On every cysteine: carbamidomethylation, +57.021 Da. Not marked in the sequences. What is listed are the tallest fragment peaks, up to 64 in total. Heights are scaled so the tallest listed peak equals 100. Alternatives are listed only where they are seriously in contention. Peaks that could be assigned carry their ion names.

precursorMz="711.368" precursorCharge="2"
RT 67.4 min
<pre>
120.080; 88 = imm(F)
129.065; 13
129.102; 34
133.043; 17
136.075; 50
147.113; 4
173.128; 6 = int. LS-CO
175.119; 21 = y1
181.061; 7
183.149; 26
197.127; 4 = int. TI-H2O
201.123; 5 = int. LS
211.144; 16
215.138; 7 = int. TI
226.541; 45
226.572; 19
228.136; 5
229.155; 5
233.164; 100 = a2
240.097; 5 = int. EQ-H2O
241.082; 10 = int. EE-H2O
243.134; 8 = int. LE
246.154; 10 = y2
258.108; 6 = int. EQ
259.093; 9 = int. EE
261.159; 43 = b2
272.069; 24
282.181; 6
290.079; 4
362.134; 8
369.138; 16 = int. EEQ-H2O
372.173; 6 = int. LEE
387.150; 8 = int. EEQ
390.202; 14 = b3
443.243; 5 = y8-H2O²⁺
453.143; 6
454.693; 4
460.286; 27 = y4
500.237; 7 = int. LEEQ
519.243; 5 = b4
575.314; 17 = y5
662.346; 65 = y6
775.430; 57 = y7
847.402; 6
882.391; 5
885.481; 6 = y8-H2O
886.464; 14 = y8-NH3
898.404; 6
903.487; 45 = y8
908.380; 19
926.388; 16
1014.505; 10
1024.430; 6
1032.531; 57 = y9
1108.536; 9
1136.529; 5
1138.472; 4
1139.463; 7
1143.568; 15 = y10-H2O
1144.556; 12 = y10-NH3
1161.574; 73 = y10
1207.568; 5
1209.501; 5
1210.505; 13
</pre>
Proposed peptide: FLEEQLSDTIAR (almost certain, 99%)
Modifications: none
Monoisotopic mass: 1420.7198 Da
Protein match: CheY-like receiver domain-containing protein (Ferpe_1330, H9UD14)
Protein positions: 363-374

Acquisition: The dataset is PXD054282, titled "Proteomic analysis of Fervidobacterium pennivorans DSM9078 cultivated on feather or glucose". Species of origin: Fervidobacterium pennivorans DSM 9078. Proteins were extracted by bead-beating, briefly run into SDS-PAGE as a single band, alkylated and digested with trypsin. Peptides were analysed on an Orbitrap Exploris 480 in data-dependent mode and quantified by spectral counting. Sample details: strain: DSM 9078; genome: CP003260. Cleaved with trypsin. The instrument in this experiment was Orbitrap Exploris 480.